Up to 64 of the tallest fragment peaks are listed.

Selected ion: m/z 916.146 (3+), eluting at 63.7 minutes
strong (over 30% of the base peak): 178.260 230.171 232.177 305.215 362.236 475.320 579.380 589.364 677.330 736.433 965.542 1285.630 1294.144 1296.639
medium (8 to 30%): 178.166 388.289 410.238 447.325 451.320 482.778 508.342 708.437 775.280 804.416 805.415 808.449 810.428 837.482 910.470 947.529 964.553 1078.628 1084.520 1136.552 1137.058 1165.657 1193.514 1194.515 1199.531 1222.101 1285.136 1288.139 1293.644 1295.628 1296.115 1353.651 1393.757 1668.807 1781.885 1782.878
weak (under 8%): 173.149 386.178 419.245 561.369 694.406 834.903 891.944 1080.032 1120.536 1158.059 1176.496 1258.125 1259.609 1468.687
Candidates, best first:
1. (tmtpro)-GINFTQLSIDNC(cam)DRNDAGK(tmtpro) | 99%
Formula: C103[13C]14H190N30[15N]4O39S
Theoretical neutral mass: 2745.4001 Da
Matched intensity: 54%
Backbone bonds with an ion: 16 of 18
Residues whose order the peaks leave open: N11-D13
Ion assignments:
ion	m/z
y3	579.380
y9++	677.330
b1	362.236
b3	589.364
b6	965.542
b4	736.433
b2	475.320
whole tag	305.215
y2	508.342
p-NH3+++	910.470
b5	837.482
y1	451.320
y6++	482.778
a2	447.325
b16++	1084.520
y9	1353.651
a4	708.437
y6	964.553
b10	1393.757
b7	1078.628
y17++ 13C	1137.058
y12	1668.807
b13	1782.878
b6-H2O	947.529
y5	808.449
y17++	1136.552
y13	1781.885
b8	1165.657
y12++	834.903
internal-DRN	386.178
y4	694.406
a3	561.369
y10	1468.687

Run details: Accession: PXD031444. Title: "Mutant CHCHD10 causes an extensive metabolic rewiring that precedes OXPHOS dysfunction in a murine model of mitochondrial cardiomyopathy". Organism of origin: Mus musculus. Protein cleavage by trypsin. Note that the data were acquired on Orbitrap Fusion Lumos with HCD fragmentation.